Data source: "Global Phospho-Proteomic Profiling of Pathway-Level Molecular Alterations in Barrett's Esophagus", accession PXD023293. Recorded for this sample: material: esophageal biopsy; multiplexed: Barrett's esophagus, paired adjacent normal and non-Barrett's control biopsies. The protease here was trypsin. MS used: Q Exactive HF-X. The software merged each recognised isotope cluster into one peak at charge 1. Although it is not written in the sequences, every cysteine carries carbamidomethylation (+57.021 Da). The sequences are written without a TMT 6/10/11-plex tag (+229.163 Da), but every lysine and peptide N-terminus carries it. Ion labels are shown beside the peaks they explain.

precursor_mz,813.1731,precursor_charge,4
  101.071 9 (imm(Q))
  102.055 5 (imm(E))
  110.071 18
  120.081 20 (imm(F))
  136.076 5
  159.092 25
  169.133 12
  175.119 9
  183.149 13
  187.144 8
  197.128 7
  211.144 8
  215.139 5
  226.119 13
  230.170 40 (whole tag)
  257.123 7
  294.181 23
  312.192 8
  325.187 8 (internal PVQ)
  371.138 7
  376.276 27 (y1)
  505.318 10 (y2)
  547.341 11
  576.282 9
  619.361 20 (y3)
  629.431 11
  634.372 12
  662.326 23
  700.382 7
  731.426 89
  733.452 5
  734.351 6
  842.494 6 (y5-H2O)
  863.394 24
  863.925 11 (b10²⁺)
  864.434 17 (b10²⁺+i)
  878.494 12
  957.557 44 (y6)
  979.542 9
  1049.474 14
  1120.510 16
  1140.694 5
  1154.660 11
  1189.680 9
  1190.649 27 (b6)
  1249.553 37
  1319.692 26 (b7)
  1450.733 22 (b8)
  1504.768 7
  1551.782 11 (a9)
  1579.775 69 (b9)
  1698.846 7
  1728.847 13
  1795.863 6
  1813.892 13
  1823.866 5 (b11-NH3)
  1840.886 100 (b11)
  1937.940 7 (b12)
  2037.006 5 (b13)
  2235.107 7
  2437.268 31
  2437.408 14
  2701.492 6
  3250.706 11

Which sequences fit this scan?
1. DMEKLDEMEFNPVQQPQLNEK 99%